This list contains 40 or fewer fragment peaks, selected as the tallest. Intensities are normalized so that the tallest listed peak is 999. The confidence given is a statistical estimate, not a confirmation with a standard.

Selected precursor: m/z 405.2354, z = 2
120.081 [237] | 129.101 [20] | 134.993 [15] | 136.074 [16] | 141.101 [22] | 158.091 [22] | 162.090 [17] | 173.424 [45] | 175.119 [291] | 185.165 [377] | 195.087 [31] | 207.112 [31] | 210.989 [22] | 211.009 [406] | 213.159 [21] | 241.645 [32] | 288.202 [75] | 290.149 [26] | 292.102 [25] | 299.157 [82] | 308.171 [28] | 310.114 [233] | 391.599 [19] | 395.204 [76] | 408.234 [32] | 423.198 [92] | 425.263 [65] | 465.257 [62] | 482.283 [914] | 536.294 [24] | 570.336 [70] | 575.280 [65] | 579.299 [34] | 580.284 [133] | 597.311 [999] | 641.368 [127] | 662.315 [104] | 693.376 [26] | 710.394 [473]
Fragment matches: y1-17 158.091, y1 175.119, a2 185.165, internal GH 195.087, b2 213.159, y4^2 241.645, y2 288.202, y5-18^2 290.149, y5^2 299.157, internal GHL 308.171, internal DGH 310.114, y3-17 408.234, internal LDGH 423.198, y3 425.263, y4-17 465.257, y4 482.283, y5-18 579.299, y5-17 580.284, y5 597.311, y6-17 693.376, y6 710.394
Putative IDs: {"VLDGHLR": "99%"}
Modified residues: none
Calculated mass: 808.4555 Da
Mass error: +0.9 ppm
Bond coverage: 6 of 6
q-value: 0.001
From protein: Desmoplakin (DSP, P15924)
Position in protein: 1639-1645
Residues the ladder does not order: none

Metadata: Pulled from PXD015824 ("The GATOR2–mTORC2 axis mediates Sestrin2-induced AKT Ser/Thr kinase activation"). Taxon: Homo sapiens. Recorded for this sample: strain: HepG2; material: cell lysate; extract: anti-Flag pull-down; time: 24 h after adenovirus. Digestion enzyme: trypsin. MS2 spectra: HCD, acquired on Orbitrap Fusion.